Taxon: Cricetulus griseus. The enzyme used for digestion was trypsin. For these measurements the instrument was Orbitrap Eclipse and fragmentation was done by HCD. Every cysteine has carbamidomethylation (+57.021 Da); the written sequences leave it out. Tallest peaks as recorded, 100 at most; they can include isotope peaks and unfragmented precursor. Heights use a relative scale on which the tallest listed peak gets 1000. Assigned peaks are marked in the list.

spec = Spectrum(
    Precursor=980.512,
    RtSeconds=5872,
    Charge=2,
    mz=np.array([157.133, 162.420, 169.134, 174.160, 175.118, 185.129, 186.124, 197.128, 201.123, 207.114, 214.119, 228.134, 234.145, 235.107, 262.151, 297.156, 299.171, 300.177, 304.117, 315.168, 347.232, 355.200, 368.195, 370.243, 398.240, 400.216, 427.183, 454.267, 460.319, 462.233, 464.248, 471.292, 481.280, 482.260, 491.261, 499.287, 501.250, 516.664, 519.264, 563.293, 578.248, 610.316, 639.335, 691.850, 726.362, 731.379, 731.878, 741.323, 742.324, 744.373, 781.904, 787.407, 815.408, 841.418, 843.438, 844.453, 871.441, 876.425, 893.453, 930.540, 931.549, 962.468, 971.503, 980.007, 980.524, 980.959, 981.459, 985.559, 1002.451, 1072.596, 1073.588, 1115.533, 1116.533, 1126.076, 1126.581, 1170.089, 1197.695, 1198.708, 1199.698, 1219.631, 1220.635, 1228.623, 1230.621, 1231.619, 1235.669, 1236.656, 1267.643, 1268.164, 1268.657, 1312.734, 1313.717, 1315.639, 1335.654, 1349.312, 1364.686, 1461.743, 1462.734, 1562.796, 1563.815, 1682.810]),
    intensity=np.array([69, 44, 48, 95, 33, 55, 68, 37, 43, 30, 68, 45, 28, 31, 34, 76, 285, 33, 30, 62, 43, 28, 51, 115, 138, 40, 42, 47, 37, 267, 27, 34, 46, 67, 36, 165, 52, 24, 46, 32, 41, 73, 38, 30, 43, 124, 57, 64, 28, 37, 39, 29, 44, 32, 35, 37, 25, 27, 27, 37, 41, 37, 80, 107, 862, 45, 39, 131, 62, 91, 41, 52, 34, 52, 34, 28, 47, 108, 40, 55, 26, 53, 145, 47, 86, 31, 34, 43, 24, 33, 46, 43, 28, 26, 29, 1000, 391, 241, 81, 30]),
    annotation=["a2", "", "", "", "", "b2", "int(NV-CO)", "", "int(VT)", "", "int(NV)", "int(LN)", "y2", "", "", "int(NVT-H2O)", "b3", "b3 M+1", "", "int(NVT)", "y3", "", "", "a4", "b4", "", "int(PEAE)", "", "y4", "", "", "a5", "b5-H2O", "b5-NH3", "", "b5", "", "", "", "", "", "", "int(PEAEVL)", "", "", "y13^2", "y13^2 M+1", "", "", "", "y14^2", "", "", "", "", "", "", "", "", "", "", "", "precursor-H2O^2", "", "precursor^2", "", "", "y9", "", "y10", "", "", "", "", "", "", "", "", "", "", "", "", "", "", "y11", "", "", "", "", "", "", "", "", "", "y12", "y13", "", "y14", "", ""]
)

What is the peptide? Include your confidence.
ALNVTPEYSPEAEVLLSK - 0.99

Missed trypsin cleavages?
No, none.

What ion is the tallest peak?
That peak, m/z 1461.743, is y13: the last 13 residues (PEYSPEAEVLLSK), charge 1+.

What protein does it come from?
Tetratricopeptide repeat protein 5 (H671_1g1992, A0A061ILF7), residues 128 to 145 (shared; other genes: 2).